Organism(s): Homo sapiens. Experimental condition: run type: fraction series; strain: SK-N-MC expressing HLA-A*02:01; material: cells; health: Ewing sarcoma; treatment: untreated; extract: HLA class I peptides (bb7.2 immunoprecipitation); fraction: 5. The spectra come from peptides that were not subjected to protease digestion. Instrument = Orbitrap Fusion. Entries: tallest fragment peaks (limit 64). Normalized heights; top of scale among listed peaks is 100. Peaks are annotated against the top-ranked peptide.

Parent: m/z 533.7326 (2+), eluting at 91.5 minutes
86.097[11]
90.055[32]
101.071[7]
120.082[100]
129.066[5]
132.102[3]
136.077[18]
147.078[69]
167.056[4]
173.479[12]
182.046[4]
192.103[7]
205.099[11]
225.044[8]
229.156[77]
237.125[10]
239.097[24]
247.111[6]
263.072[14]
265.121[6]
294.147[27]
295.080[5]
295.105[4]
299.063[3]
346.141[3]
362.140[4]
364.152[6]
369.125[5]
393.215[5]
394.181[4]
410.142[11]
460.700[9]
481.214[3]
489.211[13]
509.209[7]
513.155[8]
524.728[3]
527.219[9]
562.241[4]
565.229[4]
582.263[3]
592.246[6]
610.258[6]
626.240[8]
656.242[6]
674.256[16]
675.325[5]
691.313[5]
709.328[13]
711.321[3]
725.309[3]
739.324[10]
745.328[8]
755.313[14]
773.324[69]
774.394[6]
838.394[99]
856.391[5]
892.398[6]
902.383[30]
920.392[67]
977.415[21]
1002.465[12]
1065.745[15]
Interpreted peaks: y1 90.055, y2 147.078, y3 294.147, y4 393.215, b2 265.121, b4 527.219, b5 674.256, b6 773.324, b7 920.392, b8 977.415, y2-H2O 129.066, b2-H2O 247.111, b3-H2O 394.181, b4-H2O 509.209, b5-CH4SO 610.258, b5-H2O 656.242, b6-CH4SO 709.328, b6-H2O 755.313, b7-CH4SO 856.391, b7-H2O 902.383, a2 237.125, a6 745.328, a7 892.398, prec-H2O^2 524.728, internal FG 205.099, internal DM(+15.99) 263.072, internal TFD-H2O 346.141, internal DM(+15.99)V 362.140, internal TFD 364.152, internal FDM(+15.99) 410.142, immonium F 120.082, immonium Y 136.077
Sequences that fit: {"YTFDM(+15.99)VFGA": 0.99}
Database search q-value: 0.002
Neutral mass: 1065.451 Da
Stretches of unproven order: Y1-T2, F3-D4